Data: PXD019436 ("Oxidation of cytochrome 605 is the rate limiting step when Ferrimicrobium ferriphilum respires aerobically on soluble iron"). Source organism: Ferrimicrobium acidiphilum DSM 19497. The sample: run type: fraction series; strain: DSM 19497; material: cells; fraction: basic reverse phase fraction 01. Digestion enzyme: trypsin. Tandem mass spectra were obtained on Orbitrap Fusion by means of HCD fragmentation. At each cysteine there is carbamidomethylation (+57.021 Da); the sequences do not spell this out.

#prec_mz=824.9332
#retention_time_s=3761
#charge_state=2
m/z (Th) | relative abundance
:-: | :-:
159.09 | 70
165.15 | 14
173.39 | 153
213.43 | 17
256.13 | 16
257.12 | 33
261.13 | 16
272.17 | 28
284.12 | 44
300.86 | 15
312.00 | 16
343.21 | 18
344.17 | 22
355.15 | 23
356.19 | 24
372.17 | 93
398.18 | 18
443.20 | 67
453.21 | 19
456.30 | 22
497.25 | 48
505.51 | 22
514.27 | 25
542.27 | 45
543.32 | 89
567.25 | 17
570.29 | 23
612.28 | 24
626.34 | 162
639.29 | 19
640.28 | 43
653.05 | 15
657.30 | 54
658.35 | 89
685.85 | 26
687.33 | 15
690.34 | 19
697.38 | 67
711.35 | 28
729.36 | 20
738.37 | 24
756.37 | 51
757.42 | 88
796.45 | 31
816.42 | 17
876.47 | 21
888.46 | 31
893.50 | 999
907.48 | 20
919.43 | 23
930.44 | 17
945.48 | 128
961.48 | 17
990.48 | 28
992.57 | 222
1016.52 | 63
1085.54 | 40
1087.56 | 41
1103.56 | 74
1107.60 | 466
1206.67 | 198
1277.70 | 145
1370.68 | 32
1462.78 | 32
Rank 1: WGQAVDVPVAPWAPR - 0.99
Mods: none
Matched intensity: 68%
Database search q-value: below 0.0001
Protein: L-ribulose-5-phosphate 4-epimerase UlaF (ulaF, A0A0D8FSC0)
Location: 120-134
Protein's organism: Ferrimicrobium acidiphilum
Neutral mass: 1647.852 Da
Order not shown by the fragments: G2-Q3, P11-W12, P14-R15
Fragment ions: 272.17: y2 | 343.21: y3 | 626.34: y5 | 697.38: y6 | 796.45: y7 | 893.50: y8 | 992.57: y9 | 1107.60: y10 | 1206.67: y11 | 1277.70: y12 | 1462.78: y14 | 372.17: b3 | 443.20: b4 | 542.27: b5 | 657.30: b6 | 756.37: b7 | 876.47: y8-NH3 | 639.29: b6-H2O | 640.28: b6-NH3 | 1103.56: b11-NH3 | 344.17: a3 | 514.27: a5 | 816.42: prec-NH3^2 | 257.12: internal-GQA | 159.09: immonium W